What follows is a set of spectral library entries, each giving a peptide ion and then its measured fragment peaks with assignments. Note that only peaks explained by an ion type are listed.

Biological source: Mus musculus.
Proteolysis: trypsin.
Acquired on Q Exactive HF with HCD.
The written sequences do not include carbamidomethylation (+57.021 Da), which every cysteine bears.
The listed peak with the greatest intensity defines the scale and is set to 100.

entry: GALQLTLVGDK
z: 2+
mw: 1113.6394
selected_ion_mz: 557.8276
m_z: [147.113,242.150,319.162,418.230,531.316,632.361,745.448,856.479,873.505]
I: [35,74,47,20,21,63,100,35,36]
assignment: ["y1","b3","y3","y4","y5","y6","y7","y8-NH3","y8"]
Match confidence: very high